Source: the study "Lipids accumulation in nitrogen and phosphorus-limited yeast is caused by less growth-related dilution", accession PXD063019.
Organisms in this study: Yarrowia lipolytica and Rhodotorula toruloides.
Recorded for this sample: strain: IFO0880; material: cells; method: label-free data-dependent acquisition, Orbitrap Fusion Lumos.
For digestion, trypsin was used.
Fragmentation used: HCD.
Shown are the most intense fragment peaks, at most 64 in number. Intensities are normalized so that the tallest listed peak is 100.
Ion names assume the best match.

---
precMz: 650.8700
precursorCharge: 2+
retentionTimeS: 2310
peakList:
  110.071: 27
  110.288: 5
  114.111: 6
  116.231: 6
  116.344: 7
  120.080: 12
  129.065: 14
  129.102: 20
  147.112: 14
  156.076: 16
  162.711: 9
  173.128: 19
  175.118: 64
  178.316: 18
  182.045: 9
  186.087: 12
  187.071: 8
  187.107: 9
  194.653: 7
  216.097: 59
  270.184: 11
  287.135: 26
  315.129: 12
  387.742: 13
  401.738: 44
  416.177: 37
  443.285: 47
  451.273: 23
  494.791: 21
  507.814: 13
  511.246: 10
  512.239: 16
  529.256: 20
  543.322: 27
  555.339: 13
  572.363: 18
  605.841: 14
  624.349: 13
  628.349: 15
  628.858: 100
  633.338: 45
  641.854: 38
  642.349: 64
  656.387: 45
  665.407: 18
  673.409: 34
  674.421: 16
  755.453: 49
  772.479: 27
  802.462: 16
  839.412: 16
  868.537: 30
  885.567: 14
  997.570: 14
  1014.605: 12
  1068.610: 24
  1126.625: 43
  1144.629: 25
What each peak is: 129.065 = AG internal, 175.118 = y1+, 186.087 = NA internal, 216.097 = b2+, 287.135 = b3+, 315.129 = NAE internal, 416.177 = b4+, 443.285 = y8++, 511.246 = b5-H2O+, 512.239 = b5-NH3+, 529.256 = b5+, 543.322 = y10++, 555.339 = y5-NH3+, 572.363 = y5+, 642.349 = p-NH3++, 656.387 = y6-NH3+, 673.409 = y6+, 755.453 = y7-NH3+, 772.479 = y7+, 868.537 = y8-NH3+, 885.567 = y8+, 997.570 = y9-NH3+, 1014.605 = y9+, 1068.610 = y10-NH3+, 1126.625 = b11+
Best hit: TNAELVTAGLRR 99%
Chemical formula: C54H97N19O18
Matched intensity: 54%
Cleavages seen: 7 of 11
Measured neutral mass: 1299.725 Da